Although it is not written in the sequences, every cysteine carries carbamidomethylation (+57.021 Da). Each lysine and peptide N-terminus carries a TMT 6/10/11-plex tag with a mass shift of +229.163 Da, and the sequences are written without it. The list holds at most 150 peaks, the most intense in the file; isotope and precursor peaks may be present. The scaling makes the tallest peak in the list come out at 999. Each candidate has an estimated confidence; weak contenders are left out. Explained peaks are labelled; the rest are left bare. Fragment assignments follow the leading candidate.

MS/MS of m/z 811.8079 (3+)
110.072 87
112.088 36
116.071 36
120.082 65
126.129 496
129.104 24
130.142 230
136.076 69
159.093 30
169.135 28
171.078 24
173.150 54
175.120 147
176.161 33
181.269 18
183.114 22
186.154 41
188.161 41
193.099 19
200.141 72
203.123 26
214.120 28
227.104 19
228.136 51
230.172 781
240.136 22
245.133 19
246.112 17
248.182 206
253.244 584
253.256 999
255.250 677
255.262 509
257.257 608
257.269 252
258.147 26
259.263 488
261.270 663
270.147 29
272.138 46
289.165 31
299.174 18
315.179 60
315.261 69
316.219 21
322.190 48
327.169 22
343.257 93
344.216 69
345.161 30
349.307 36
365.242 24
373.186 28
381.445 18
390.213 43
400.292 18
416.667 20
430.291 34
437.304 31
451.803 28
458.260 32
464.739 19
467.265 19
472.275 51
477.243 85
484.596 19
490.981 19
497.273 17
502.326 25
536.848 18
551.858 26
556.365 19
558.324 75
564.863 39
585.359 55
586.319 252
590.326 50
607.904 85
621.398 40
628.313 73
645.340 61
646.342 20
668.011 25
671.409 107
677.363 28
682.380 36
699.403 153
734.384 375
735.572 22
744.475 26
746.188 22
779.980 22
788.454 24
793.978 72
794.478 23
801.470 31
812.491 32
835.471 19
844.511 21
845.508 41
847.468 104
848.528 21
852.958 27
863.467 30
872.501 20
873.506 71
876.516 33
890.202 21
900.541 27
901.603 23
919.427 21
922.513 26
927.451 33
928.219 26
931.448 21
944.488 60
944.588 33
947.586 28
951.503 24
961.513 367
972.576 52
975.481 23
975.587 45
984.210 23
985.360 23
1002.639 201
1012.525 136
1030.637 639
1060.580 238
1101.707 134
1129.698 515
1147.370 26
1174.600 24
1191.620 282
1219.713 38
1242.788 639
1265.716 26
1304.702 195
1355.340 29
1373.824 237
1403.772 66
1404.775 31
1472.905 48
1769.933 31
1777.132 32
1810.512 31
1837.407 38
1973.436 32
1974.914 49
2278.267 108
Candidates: unassigned

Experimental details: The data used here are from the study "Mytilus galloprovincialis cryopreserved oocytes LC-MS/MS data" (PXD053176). This sample is of Mytilus galloprovincialis origin. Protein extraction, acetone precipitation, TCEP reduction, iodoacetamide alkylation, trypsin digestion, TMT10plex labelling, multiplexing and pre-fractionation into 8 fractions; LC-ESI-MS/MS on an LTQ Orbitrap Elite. Conditions of this sample: material: oocytes; multiplexed conditions: seawater control, DMSO 1.5 M, ethylene glycol 1.5 M, each cryoprotectant with flash freezing or monitored slow freezing; fraction: 8. The protease here was trypsin. For these measurements the instrument was LTQ Orbitrap Elite.